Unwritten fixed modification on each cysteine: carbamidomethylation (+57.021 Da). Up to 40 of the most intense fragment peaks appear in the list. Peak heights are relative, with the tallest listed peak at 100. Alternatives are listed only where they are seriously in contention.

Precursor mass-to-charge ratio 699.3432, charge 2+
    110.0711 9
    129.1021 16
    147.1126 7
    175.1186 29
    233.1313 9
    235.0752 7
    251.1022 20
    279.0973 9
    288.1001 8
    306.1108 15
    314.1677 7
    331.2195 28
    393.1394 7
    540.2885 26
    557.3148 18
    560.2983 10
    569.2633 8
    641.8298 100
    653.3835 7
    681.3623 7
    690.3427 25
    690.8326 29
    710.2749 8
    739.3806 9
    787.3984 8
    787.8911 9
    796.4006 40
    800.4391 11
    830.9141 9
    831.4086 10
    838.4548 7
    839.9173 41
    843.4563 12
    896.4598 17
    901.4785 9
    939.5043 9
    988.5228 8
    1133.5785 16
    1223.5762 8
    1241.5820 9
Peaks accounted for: 175.1186 -> y1 +R, 331.2195 -> y2 +R, 557.3148 -> y4 +PE, 560.2983 -> y9^2+, 641.8298 -> y10^2+ +Y, 279.0973 -> b2 +DY, 393.1394 -> b3 +N, 1223.5762 -> b10, 540.2885 -> y4-NH3, 800.4391 -> y6-NH3, 988.5228 -> y8-NH3, 710.2749 -> b6-H2O, 251.1022 -> a2, 690.3427 -> precursor-H2O^2+, 690.8326 -> precursor-NH3^2+
Possible peptides:
#1 DYNSTFIPERR (99%)
Modifications: none
Formula: C61H92N18O20
Explained intensity: 52%
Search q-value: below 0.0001
Measured neutral mass: 1396.672 Da
Looks chimeric with: ASM(ox)ISPDFVGHTVAVHNGNK [z=3] - 147.1126 -> y1, 306.1108 -> b3, 739.3806 -> y7, 838.4548 -> y8, 939.5043 -> y9, 1133.5785 -> y11

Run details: Peptides were produced with trypsin as the protease. Instrument: Orbitrap Exploris 480 (fragmentation by HCD).